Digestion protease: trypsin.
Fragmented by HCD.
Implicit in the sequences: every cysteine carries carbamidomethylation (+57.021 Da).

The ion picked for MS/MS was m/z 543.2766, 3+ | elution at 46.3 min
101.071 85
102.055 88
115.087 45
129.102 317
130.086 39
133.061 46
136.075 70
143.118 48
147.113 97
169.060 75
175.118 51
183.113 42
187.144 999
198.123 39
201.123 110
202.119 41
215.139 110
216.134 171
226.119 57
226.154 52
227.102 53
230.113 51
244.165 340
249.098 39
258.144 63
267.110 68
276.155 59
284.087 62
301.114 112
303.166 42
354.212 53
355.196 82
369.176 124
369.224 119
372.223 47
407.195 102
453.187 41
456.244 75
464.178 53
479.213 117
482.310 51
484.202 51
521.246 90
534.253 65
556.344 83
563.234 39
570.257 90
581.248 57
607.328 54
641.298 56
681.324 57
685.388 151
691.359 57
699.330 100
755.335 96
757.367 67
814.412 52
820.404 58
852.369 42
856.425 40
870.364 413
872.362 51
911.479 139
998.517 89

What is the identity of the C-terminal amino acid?
K, lysine.

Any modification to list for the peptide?
No modifications to list.

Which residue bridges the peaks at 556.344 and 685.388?
The residue matching the gap of 129.044 is glutamate (E), residue mass 129.043.

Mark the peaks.
y1 at 147.113; y2 at 244.165; y3 at 372.223; y5 at 556.344; y6 at 685.388; y8 at 911.479; y8++ at 456.244; y9 at 998.517; y11++ at 607.328; y1-H2O at 129.102; y1-NH3 at 130.086; y2-H2O at 226.154; y3-H2O at 354.212; y3-NH3 at 355.196; b2-H2O at 169.060; b3-H2O at 284.087; b5-H2O at 484.202; b7-H2O at 699.330; a1 at 102.055; parent++ at 814.412; internal-SKS at 303.166; imm. Q at 101.071

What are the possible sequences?
EGDISKSPEEAIQPK (confidence 0.99)

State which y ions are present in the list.
y1, y2, y3, y5, y6, y8, y9 and y11.

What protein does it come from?
Thioredoxin domain-containing protein 2 (TXNDC2, Q86VQ3), residues 281 to 295.

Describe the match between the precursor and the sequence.
Theory gives m/z 543.2773; the error is then -1.3 ppm.

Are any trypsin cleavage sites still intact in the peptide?
Missed cleavages: 1; C-terminal to K6.